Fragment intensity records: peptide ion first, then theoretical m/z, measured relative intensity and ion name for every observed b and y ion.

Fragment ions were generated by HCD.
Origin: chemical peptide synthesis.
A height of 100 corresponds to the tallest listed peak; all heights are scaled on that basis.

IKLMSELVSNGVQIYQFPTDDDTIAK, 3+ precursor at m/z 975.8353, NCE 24
x = 147.113 intensity = 2 assignment = y1+,
x = 218.150 intensity = 4 assignment = y2+,
x = 242.186 intensity = 4 assignment = b2+,
x = 331.234 intensity = 1 assignment = y3+,
x = 355.270 intensity = 1 assignment = b3+,
x = 432.282 intensity = 2 assignment = y4+,
x = 486.311 intensity = 1 assignment = b4+,
x = 488.235 intensity = 21 assignment = y9++,
x = 547.309 intensity = 3 assignment = y5+,
x = 561.769 intensity = 9 assignment = y10++,
x = 586.821 intensity = 1 assignment = b11++,
x = 625.799 intensity = 1 assignment = y11++,
x = 636.355 intensity = 2 assignment = b12++,
x = 662.336 intensity = 5 assignment = y6+,
x = 700.384 intensity = 9 assignment = b13++,
x = 702.385 intensity = 7 assignment = b6+,
x = 707.330 intensity = 3 assignment = y12++,
x = 756.926 intensity = 3 assignment = b14++,
x = 763.872 intensity = 1 assignment = y13++,
x = 777.362 intensity = 4 assignment = y7+,
x = 815.470 intensity = 6 assignment = b7+,
x = 827.902 intensity = 2 assignment = y14++,
x = 838.458 intensity = 3 assignment = b15++,
x = 878.410 intensity = 7 assignment = y8+,
x = 902.487 intensity = 4 assignment = b16++,
x = 914.538 intensity = 14 assignment = b8+,
x = 975.463 intensity = 100 assignment = y9+,
x = 1001.570 intensity = 4 assignment = b9+,
x = 1122.531 intensity = 38 assignment = y10+,
x = 1250.590 intensity = 16 assignment = y11+,
x = 1271.703 intensity = 5 assignment = b12+,
x = 1342.660 intensity = 2 assignment = y24++,
x = 1399.761 intensity = 3 assignment = b13+,
x = 1413.653 intensity = 16 assignment = y12+,
x = 1512.845 intensity = 4 assignment = b14+,
x = 1526.737 intensity = 3 assignment = y13+

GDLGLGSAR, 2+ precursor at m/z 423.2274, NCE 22
x = 173.056 intensity = 6 assignment = b2+,
x = 175.119 intensity = 2 assignment = y1+,
x = 286.140 intensity = 15 assignment = b3+,
x = 333.188 intensity = 9 assignment = y3+,
x = 337.203 intensity = 36 assignment = y7++,
x = 343.161 intensity = 19 assignment = b4+,
x = 390.210 intensity = 100 assignment = y4+,
x = 456.245 intensity = 21 assignment = b5+,
x = 503.294 intensity = 36 assignment = y5+,
x = 513.267 intensity = 2 assignment = b6+,
x = 560.315 intensity = 93 assignment = y6+,
x = 673.399 intensity = 11 assignment = y7+

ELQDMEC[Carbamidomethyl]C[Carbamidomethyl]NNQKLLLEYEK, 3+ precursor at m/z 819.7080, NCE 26
x = 147.113 intensity = 4 assignment = y1+,
x = 243.134 intensity = 12 assignment = b2+,
x = 276.155 intensity = 4 assignment = y2+,
x = 371.193 intensity = 6 assignment = b3+,
x = 439.219 intensity = 10 assignment = y3+,
x = 486.219 intensity = 3 assignment = b4+,
x = 518.308 intensity = 4 assignment = y8++,
x = 568.261 intensity = 11 assignment = y4+,
x = 582.337 intensity = 1 assignment = y9++,
x = 617.260 intensity = 4 assignment = b5+,
x = 639.359 intensity = 7 assignment = y10++,
x = 681.345 intensity = 13 assignment = y5+,
x = 696.380 intensity = 10 assignment = y11++,
x = 746.303 intensity = 2 assignment = b6+,
x = 776.395 intensity = 24 assignment = y12++,
x = 794.429 intensity = 9 assignment = y6+,
x = 856.411 intensity = 76 assignment = y13++,
x = 888.889 intensity = 1 assignment = b14++,
x = 907.513 intensity = 8 assignment = y7+,
x = 920.932 intensity = 84 assignment = y14++,
x = 986.452 intensity = 44 assignment = y15++,
x = 1043.966 intensity = 100 assignment = y16++,
x = 1091.484 intensity = 3 assignment = b17++,
x = 1107.995 intensity = 36 assignment = y17++,
x = 1277.710 intensity = 1 assignment = y10+

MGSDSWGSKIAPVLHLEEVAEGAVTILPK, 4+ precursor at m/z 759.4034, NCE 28
x = 147.113 intensity = 18 assignment = y1+,
x = 189.069 intensity = 20 assignment = b2+,
x = 244.166 intensity = 100 assignment = y2+,
x = 335.729 intensity = 7 assignment = y6++,
x = 357.250 intensity = 38 assignment = y3+,
x = 391.128 intensity = 7 assignment = b4+,
x = 470.334 intensity = 16 assignment = y4+,
x = 525.240 intensity = 5 assignment = b10++,
x = 560.758 intensity = 6 assignment = b11++,
x = 571.381 intensity = 75 assignment = y5+,
x = 603.638 intensity = 5 assignment = b17+++,
x = 646.652 intensity = 15 assignment = b18+++,
x = 664.240 intensity = 5 assignment = b6+,
x = 670.450 intensity = 39 assignment = y6+,
x = 679.675 intensity = 8 assignment = b19+++,
x = 741.487 intensity = 12 assignment = y7+,
x = 765.376 intensity = 12 assignment = b22+++,
x = 783.890 intensity = 5 assignment = b15++,
x = 798.508 intensity = 72 assignment = y8+,
x = 803.446 intensity = 13 assignment = y15++,
x = 840.432 intensity = 13 assignment = b16++,
x = 904.954 intensity = 26 assignment = b17++,
x = 909.522 intensity = 6 assignment = y17++,
x = 920.504 intensity = 17 assignment = y26+++,
x = 927.551 intensity = 39 assignment = y9+,
x = 949.515 intensity = 31 assignment = y27+++,
x = 958.049 intensity = 17 assignment = y18++,
x = 963.500 intensity = 12 assignment = b28+++,
x = 968.522 intensity = 68 assignment = y28+++,
x = 993.567 intensity = 12 assignment = y19++,
x = 998.588 intensity = 28 assignment = y10+,
x = 1019.009 intensity = 58 assignment = b19++,
x = 1054.528 intensity = 49 assignment = b20++,
x = 1097.656 intensity = 9 assignment = y11+,
x = 1119.049 intensity = 16 assignment = b21++,
x = 1147.560 intensity = 24 assignment = b22++,
x = 1183.078 intensity = 20 assignment = b23++,
x = 1226.699 intensity = 7 assignment = y12+,
x = 1355.742 intensity = 13 assignment = y13+,
x = 1468.826 intensity = 7 assignment = y14+

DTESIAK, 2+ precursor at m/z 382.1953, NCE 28
x = 147.113 intensity = 35 assignment = y1+,
x = 217.082 intensity = 33 assignment = b2+,
x = 218.150 intensity = 48 assignment = y2+,
x = 324.682 intensity = 11 assignment = y6++,
x = 331.234 intensity = 11 assignment = y3+,
x = 418.266 intensity = 60 assignment = y4+,
x = 547.309 intensity = 100 assignment = y5+,
x = 648.356 intensity = 29 assignment = y6+

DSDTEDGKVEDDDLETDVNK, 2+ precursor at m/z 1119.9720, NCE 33
x = 147.113 intensity = 13 assignment = y1+,
x = 261.156 intensity = 100 assignment = y2+,
x = 360.224 intensity = 54 assignment = y3+,
x = 419.141 intensity = 29 assignment = b4+,
x = 475.251 intensity = 22 assignment = y4+,
x = 576.299 intensity = 75 assignment = y5+,
x = 705.341 intensity = 47 assignment = y6+,
x = 818.425 intensity = 27 assignment = y7+,
x = 933.452 intensity = 28 assignment = y8+,
x = 947.395 intensity = 50 assignment = b9+,
x = 961.429 intensity = 55 assignment = y17++,
x = 1018.943 intensity = 16 assignment = y18++,
x = 1048.479 intensity = 20 assignment = y9+,
x = 1163.506 intensity = 55 assignment = y10+,
x = 1191.465 intensity = 17 assignment = b11+,
x = 1292.549 intensity = 61 assignment = y11+,
x = 1391.617 intensity = 48 assignment = y12+

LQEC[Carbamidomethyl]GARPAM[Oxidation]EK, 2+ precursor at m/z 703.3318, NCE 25
x = 147.113 intensity = 20 assignment = y1+,
x = 242.150 intensity = 78 assignment = b2+,
x = 276.155 intensity = 21 assignment = y2+,
x = 371.193 intensity = 21 assignment = b3+,
x = 423.191 intensity = 18 assignment = y3+,
x = 518.239 intensity = 23 assignment = y9++,
x = 582.760 intensity = 57 assignment = y10++,
x = 591.281 intensity = 63 assignment = y5+,
x = 630.279 intensity = 27 assignment = b11++,
x = 646.790 intensity = 42 assignment = y11++,
x = 659.282 intensity = 16 assignment = b6+,
x = 747.382 intensity = 23 assignment = y6+,
x = 815.383 intensity = 68 assignment = b7+,
x = 875.440 intensity = 29 assignment = y8+,
x = 983.473 intensity = 21 assignment = b9+,
x = 1035.471 intensity = 49 assignment = y9+,
x = 1130.508 intensity = 19 assignment = b10+,
x = 1164.514 intensity = 100 assignment = y10+,
x = 1259.551 intensity = 33 assignment = b11+

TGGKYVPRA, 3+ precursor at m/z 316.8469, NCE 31
x = 159.076 intensity = 11 assignment = b2+,
x = 172.108 intensity = 4 assignment = y3++,
x = 246.156 intensity = 12 assignment = y2+,
x = 343.209 intensity = 100 assignment = y3+,
x = 442.277 intensity = 35 assignment = y4+,
x = 507.256 intensity = 6 assignment = b5+,
x = 605.341 intensity = 67 assignment = y5+

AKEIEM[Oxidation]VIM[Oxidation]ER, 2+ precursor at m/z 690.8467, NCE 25
x = 175.119 intensity = 21 assignment = y1+,
x = 200.139 intensity = 100 assignment = b2+,
x = 304.162 intensity = 15 assignment = y2+,
x = 329.182 intensity = 71 assignment = b3+,
x = 405.696 intensity = 2 assignment = y6++,
x = 442.266 intensity = 45 assignment = b4+,
x = 451.197 intensity = 44 assignment = y3+,
x = 470.217 intensity = 2 assignment = y7++,
x = 526.759 intensity = 3 assignment = y8++,
x = 564.281 intensity = 47 assignment = y4+,
x = 571.309 intensity = 37 assignment = b5+,
x = 591.281 intensity = 8 assignment = y9++,
x = 655.328 intensity = 40 assignment = y10++,
x = 663.349 intensity = 33 assignment = y5+,
x = 718.344 intensity = 12 assignment = b6+,
x = 810.385 intensity = 63 assignment = y6+,
x = 817.412 intensity = 19 assignment = b7+,
x = 930.496 intensity = 19 assignment = b8+,
x = 939.427 intensity = 94 assignment = y7+,
x = 1052.511 intensity = 68 assignment = y8+,
x = 1077.532 intensity = 5 assignment = b9+,
x = 1181.554 intensity = 97 assignment = y9+,
x = 1206.574 intensity = 12 assignment = b10+

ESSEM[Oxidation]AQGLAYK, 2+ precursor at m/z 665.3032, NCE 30
x = 147.113 intensity = 47 assignment = y1+,
x = 217.082 intensity = 36 assignment = b2+,
x = 304.114 intensity = 5 assignment = b3+,
x = 310.176 intensity = 59 assignment = y2+,
x = 381.213 intensity = 75 assignment = y3+,
x = 433.157 intensity = 6 assignment = b4+,
x = 449.229 intensity = 15 assignment = y8++,
x = 494.297 intensity = 11 assignment = y4+,
x = 551.319 intensity = 86 assignment = y5+,
x = 557.266 intensity = 17 assignment = y10++,
x = 600.782 intensity = 12 assignment = y11++,
x = 679.377 intensity = 49 assignment = y6+,
x = 750.414 intensity = 100 assignment = y7+,
x = 897.450 intensity = 61 assignment = y8+,
x = 1026.492 intensity = 18 assignment = y9+,
x = 1113.525 intensity = 14 assignment = y10+

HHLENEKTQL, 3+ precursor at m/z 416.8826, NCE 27
x = 132.102 intensity = 33 assignment = y1+,
x = 259.130 intensity = 39 assignment = b4++,
x = 275.125 intensity = 100 assignment = b2+,
x = 316.151 intensity = 20 assignment = b5++,
x = 380.672 intensity = 12 assignment = b6++,
x = 388.209 intensity = 33 assignment = b3+,
x = 489.303 intensity = 14 assignment = y4+,
x = 495.244 intensity = 19 assignment = b8++,
x = 517.252 intensity = 18 assignment = b4+,
x = 559.273 intensity = 25 assignment = b9++,
x = 631.295 intensity = 12 assignment = b5+,
x = 888.432 intensity = 17 assignment = b7+